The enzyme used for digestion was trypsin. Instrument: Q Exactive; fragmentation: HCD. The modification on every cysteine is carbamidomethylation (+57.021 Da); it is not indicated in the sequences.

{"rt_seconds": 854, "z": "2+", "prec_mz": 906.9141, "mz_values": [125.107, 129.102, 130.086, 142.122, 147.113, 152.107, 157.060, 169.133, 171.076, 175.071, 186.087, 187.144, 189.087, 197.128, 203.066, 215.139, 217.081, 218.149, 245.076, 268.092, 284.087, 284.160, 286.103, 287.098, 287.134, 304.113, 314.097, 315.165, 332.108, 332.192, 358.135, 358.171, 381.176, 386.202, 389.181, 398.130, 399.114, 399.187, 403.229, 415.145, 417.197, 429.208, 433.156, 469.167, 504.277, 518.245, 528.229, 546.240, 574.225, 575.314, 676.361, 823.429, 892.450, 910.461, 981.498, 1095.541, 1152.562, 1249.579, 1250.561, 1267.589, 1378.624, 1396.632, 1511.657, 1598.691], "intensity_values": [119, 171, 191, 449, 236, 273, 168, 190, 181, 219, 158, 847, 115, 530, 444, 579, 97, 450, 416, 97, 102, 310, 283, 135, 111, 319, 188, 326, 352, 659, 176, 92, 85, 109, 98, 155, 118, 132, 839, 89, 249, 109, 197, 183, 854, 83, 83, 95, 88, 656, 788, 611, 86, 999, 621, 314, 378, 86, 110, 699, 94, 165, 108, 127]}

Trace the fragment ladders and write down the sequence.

The neutral mass is 1811.814 Da for the 2+ precursor at m/z 906.9141.

y ladder from the C-terminus, baseline water + proton = 19.018:
y1 147.113: +128.095 = K
y2 218.149: +71.036 = A
y3 332.192: +114.043 = N
y4 403.229: +71.037 = A
y5 504.277: +101.048 = T
y6 575.314: +71.037 = A
y7 676.361: +101.047 = T
y8 823.429: +147.068 = F
y9 910.461: +87.032 = S
y10 981.498: +71.037 = A
y11 1095.541: +114.043 = N
y12 1152.562: +57.021 = G
y13 1267.589: +115.027 = a mass that would fit D
y14 1396.632: +129.043 = E
y15 1511.657: +115.025 = D
y16 1598.691: +87.034 = S
Remaining mass between the last y ion and MH+: 214.13 = a gap (could be L/I + T, in either order)

Series: b; read from: N-terminus; start: a proton (1.007):
b2 215.139: +214.132 = a gap (could be L/I + T, in either order)
b4 417.197: +202.058 = a gap (could be A + M, or D + S, in either order)
b5 546.240: +129.043 = E

From these steps alone: <gap 214.132>SDE<gap 115.027>GNASFTATANAK.

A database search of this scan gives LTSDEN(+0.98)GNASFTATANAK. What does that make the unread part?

214.132 = LT (calculated 214.132)
115.027 = N(+0.98) (calculated 115.027)
The peptide's calculated mass is 1811.817 Da.

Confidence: near certain, 99%
Peak labels: 910.461 is y9; 504.277 is y5; 187.144 is a2; 403.229 is y4; 676.361 is y7; 1267.589 is y13; 332.192 is y3; 575.314 is y6; 981.498 is y10; 823.429 is y8; 215.139 is b2; 197.128 is b2-H2O; 218.149 is y2; 203.066 is int SD; 245.076 is int DE; 1152.562 is y12; 332.108 is int SDE; 315.165 is y3-NH3; 304.113 is int TSD; 1095.541 is y11; 284.160 is b3-H2O; 286.103 is int TSD-H2O; 417.197 is b4; 147.113 is y1; 175.071 is int SD-CO; 433.156 is int TSDE; 130.086 is y1-NH3; 314.097 is int SDE-H2O; 171.076 is int TS-H2O; 358.135 is int N(+0.98)GNA; 129.102 is y1-H2O; 1396.632 is y14; 186.087 is int NA; 287.098 is int N(+0.98)GN; 399.187 is b4-H2O; 1598.691 is y16; 189.087 is int TS; 287.134 is int TAN; 1250.561 is y13-NH3; 386.202 is y4-NH3; 1511.657 is y15; 217.081 is int DE-CO; 546.240 is b5; 1378.624 is y14-H2O; 358.171 is int ATAN; 1249.579 is y13-H2O; 892.450 is y9-H2O; 518.245 is a5; 528.229 is b5-H2O